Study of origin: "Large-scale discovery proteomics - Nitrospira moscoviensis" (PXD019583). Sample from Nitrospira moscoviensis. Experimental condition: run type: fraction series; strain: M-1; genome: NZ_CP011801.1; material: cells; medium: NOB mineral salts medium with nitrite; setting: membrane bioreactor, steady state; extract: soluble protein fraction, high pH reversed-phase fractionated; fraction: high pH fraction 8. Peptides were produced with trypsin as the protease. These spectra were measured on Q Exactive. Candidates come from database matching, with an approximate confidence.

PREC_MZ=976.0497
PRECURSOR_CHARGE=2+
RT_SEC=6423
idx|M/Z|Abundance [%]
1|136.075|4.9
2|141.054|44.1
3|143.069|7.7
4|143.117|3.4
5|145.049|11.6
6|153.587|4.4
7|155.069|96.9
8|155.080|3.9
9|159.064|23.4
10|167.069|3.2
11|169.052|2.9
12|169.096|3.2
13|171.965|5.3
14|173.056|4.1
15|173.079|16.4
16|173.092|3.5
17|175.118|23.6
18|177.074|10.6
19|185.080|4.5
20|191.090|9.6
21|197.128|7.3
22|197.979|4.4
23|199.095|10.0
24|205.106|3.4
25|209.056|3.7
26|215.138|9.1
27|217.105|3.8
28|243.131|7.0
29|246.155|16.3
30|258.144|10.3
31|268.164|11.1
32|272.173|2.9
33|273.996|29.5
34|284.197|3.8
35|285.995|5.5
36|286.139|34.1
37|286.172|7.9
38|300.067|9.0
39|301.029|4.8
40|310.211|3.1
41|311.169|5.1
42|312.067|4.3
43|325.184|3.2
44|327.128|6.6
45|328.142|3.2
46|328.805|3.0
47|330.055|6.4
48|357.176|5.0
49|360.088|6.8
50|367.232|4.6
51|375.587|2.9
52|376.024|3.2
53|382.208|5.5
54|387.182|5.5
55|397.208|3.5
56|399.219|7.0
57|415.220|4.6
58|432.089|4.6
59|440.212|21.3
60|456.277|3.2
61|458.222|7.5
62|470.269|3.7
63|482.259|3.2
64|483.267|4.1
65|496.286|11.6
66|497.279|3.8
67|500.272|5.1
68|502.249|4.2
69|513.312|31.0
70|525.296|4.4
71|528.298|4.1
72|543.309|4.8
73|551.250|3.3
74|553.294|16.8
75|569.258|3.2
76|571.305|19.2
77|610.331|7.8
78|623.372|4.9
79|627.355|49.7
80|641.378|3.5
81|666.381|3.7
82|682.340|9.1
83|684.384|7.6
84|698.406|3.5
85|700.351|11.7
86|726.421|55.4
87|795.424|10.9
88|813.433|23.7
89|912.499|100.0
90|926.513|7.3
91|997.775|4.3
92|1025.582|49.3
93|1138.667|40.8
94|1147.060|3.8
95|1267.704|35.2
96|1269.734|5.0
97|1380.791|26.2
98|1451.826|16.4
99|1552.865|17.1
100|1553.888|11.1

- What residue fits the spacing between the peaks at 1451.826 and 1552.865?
  It works out to 101.039, which fits threonine (T) (residue mass 101.048).

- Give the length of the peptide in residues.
  Number of residues: 18.

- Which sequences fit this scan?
  DGIITALELLWVNPAVAR (0.99)

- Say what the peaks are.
  155.080 = int(TA-H2O), 169.096 = int(PA), 173.056 = b2, 173.092 = int(TA), 175.118 = y1, 197.128 = int(IT-H2O), 215.138 = int(IT), 243.131 = int(LE), 246.155 = y2, 258.144 = a3, 268.164 = int(PAV), 284.197 = int(GII), 286.139 = b3, 311.169 = int(VNP), 382.208 = int(VNPA), 399.219 = b4, 482.259 = b5-H2O, 496.286 = y5-NH3, 500.272 = b5, 513.312 = y5, 543.309 = a6, 553.294 = b6-H2O, 571.305 = b6, 610.331 = y6-NH3, 627.355 = y6, 666.381 = b7-H2O, 684.384 = b7, 726.421 = y7, 795.424 = b8-H2O, 813.433 = b8, 912.499 = y8, 926.513 = b9, 1025.582 = y9, 1138.667 = y10, 1267.704 = y11, 1380.791 = y12, 1451.826 = y13, 1552.865 = y14

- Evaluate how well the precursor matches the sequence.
  Calc. m/z 976.0542, error -4.6 ppm.

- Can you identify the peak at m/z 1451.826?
  m/z: 1451.826 | Ion: y13 | Description: the last 13 residues (ALELLWVNPAVAR), charge 1+